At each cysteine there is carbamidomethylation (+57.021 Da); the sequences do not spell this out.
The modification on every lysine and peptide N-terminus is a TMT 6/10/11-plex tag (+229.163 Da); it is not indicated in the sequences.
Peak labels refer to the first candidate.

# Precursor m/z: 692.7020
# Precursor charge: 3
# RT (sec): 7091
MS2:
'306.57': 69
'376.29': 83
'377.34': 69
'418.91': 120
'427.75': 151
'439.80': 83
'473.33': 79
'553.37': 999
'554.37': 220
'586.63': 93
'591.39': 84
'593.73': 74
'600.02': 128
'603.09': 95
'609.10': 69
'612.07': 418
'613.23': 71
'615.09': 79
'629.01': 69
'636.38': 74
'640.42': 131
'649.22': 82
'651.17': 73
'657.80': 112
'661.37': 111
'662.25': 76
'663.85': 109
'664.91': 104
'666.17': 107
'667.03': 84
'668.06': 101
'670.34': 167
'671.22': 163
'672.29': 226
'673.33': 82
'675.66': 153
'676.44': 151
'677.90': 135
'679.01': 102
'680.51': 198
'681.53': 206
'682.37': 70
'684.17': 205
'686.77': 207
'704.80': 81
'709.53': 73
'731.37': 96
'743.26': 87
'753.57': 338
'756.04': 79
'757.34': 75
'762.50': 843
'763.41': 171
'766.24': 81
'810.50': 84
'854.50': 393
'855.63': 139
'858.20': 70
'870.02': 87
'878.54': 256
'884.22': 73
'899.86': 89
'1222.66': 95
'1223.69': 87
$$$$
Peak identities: 553.37 [y5], 878.54 [y8], 439.80 [y8^2], 1222.66 [y11], 612.07 [y11^2], 640.42 [b3], 854.50 [b5], 427.75 [b5^2], 600.02 [b8^2], 704.80 [b10^2], 762.50 [b11^2], 753.57 [b4 or b11-H2O^2], 686.77 [precursor-H2O^3], 554.37 [y5 M+1], 855.63 [b5 M+1], 1223.69 [y11 M+1]
Top candidate: SWHLTPSCPLDPAPLR
Certainty: strong, 90%
Alternatives: none
Calculated monoisotopic mass: 2075.0825 Da
Protein: Interleukin-1 receptor-associated kinase 1 (IRAK1, P51617)

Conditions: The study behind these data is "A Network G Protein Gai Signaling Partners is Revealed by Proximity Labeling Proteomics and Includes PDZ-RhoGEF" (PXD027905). Biological source: Homo sapiens. Cleaved with trypsin. How were the spectra acquired? On Orbitrap Fusion, using CID. The fragment scans are low resolution (about ±0.5 m/z).